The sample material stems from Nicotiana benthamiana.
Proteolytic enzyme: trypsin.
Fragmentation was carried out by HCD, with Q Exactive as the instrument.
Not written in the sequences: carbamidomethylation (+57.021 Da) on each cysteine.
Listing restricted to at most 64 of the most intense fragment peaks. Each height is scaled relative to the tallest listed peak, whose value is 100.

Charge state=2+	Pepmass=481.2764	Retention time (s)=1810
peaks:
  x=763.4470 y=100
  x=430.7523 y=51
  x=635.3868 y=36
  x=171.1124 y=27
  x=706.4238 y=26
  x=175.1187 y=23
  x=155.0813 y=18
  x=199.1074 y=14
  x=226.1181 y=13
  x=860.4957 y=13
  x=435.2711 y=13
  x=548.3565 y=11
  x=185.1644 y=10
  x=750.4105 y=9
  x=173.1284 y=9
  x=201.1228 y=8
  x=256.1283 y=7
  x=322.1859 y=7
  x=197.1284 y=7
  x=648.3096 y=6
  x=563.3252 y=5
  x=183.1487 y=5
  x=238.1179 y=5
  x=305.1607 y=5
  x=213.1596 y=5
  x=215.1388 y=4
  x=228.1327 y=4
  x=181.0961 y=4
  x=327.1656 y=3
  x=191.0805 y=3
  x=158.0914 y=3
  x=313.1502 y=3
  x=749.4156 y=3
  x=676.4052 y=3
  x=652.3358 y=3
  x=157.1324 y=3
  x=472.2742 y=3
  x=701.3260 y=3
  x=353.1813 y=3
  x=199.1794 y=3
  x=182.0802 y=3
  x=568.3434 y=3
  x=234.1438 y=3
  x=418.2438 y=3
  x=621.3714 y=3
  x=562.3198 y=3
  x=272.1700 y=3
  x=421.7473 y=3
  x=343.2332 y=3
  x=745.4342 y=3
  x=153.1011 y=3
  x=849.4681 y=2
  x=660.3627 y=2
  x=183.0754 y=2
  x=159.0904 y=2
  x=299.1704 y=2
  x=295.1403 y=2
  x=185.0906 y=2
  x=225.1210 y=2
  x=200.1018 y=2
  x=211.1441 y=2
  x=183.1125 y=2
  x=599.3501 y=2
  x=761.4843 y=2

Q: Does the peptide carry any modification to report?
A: No, nothing to report.

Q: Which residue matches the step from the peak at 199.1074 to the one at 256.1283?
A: The interval measures 57.0209 and matches glycine (G), residue mass 57.0215.

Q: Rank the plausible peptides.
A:
#1 TPGASIIFR: 0.99

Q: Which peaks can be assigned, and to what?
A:
y7	763.4470
y8²⁺	430.7523
y5	635.3868
a2	171.1124
y6	706.4238
y1	175.1187
internal-PG	155.0813
b2	199.1074
internal-PGA	226.1181
y8	860.4957
y3	435.2711
y4	548.3565
internal-SI-CO	173.1284
internal-SI	201.1228
b3	256.1283
y2	322.1859
b3-H2O	238.1179
y2-NH3	305.1607
a3	228.1327
b2-H2O	181.0961
b4	327.1656
y1-NH3	158.0914
internal-PGAS	313.1502
p-H2O²⁺	472.2742
y3-NH3	418.2438
y8-H2O²⁺	421.7473
y7-H2O	745.4342
a4	299.1704
internal-SI-H2O	183.1125

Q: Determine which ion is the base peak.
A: The signal at m/z 763.4470 is annotated y7: the last 7 residues (GASIIFR), charge 1+.

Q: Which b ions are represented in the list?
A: b2, b3 and b4.